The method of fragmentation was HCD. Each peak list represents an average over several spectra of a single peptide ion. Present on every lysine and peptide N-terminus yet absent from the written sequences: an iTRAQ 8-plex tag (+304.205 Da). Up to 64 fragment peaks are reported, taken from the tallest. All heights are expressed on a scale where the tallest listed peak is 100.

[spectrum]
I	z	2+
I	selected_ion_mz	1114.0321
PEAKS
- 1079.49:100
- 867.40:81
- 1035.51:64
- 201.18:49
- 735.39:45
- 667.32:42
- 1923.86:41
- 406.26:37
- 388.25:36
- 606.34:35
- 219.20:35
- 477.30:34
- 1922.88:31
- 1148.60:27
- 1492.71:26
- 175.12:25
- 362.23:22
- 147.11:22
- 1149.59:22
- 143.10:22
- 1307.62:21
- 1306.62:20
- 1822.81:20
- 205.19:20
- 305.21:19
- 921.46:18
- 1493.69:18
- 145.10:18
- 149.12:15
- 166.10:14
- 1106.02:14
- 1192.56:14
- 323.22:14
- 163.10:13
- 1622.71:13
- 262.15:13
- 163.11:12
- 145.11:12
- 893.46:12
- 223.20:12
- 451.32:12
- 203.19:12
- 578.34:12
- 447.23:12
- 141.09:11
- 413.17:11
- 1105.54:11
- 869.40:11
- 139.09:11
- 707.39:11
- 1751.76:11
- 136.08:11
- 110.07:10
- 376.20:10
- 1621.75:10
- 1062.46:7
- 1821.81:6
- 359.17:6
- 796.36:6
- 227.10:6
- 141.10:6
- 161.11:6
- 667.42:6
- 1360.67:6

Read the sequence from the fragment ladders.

The precursor's neutral mass is 2226.050 Da, given m/z 1114.0321 and charge 2+.

y ladder as read from the C-terminus, with water plus a proton (19.018) as the base:
y1 175.12: +156.10 = R
y2 262.15: +87.03 = S
y3 376.20: +114.05 = N
y4 447.23: +71.03 = A
y6 667.32: +220.09 = a gap, perhaps G + Y
y7 796.36: +129.04 = E
y8 867.40: +71.04 = A
y10 1079.49: +212.09 = a gap, perhaps D + P
y11 1192.56: +113.07 = L/I
y12 1306.62: +114.06 = N
y13 1492.71: +186.09 = W
y14 1621.75: +129.04 = E
Difference between MH+ and the last y ion: 605.31 = a gap, perhaps D + W, after taking off the terminal +304.21

b series (read from the N-terminus; start 1.007, a proton):
b1 406.26: +405.25 = T with the terminal +304.21
b2 477.30: +71.04 = A
b3 606.34: +129.04 = E
b4 735.39: +129.05 = E
b5 921.46: +186.07 = W
b6 1035.51: +114.05 = N
b7 1148.60: +113.09 = L/I
b9 1360.67: +212.07 = a gap, perhaps D + P

Sequence with mass gaps: TAEEWNL{212.07}AE{220.09}ANSR. Any L could be I.

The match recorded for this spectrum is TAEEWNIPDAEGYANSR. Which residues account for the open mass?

PD accounts for the 212.07 gap (calc. 212.080).
GY accounts for the 220.09 gap (calc. 220.085).
Calculated mass 2226.050 Da; observed 2226.050 Da.

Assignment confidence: 99%
Ion assignments: 1079.49 = y10 | 867.40 = y8 | 1035.51 = b6 | 735.39 = b4 | 667.32 = y6 | 406.26 = b1 | 606.34 = b3 | 477.30 = b2 | 1148.60 = b7 | 1492.71 = y13 | 175.12 = y1 | 1149.59 = b7 iso1 | 1307.62 = y12 iso1 | 1306.62 = y12 | 305.21 = tag ion | 921.46 = b5 | 1493.69 = y13 iso1 | 1106.02 = p-NH3++ iso1 | 1192.56 = y11 | 262.15 = y2 | 893.46 = a5 | 578.34 = a3 | 447.23 = y4 | 413.17 = internal PDAE | 1105.54 = p-NH3++ | 707.39 = a4 | 136.08 = Imm-Y | 376.20 = y3 | 1621.75 = y14 | 1062.46 = y10-NH3 | 1821.81 = y16 | 359.17 = y3-NH3 | 796.36 = y7 | 1360.67 = b9